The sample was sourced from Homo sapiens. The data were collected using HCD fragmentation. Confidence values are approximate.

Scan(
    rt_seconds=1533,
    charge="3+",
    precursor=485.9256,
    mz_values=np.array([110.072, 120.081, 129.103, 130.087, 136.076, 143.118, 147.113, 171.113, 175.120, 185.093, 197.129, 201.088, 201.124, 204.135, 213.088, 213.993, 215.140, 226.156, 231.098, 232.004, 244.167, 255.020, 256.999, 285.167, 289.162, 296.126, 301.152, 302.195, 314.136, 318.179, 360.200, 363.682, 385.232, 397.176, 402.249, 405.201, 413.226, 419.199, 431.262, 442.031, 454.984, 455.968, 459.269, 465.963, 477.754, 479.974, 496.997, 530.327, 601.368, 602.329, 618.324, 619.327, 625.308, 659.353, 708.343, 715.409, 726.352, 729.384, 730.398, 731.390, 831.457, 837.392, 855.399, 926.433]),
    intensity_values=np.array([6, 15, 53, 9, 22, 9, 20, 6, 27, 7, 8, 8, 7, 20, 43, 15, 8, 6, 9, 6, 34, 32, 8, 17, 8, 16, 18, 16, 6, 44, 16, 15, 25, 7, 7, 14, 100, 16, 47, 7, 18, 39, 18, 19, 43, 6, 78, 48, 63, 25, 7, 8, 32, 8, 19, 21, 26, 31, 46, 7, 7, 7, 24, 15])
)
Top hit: RQQPDTEAVLNGK
How sure: 99%
Mods: none | Molecular formula: C60H102N20O22 | Precursor error: +4.9 ppm | Matched intensity: 53% | Species: Homo sapiens | Precursor neutral mass: 1454.755 Da | Stretches of unproven order: R1-Q2, P4-D5
Annotation: 413.226 [b3], 601.368 [y6], 129.103 [y1-H2O], 530.327 [y5], 431.262 [y4], 318.179 [y3], 213.088 [internal PD], 625.308 [b5], 726.352 [b6], 385.232 [a3], 855.399 [b7], 204.135 [y2], 147.113 [y1], 708.343 [b6-H2O], 301.152 [y3-NH3], 285.167 [b2], 296.126 [internal PDT-H2O], 419.199 [b7-H2O++], 926.433 [b8], 363.682 [b6++], 231.098 [internal TE], 130.087 [y1-NH3], 143.118 [internal AV-CO], 201.088 [internal EA], 831.457 [y8], 837.392 [b7-H2O], 185.093 [internal PD-CO], 314.136 [internal PDT], 171.113 [internal AV]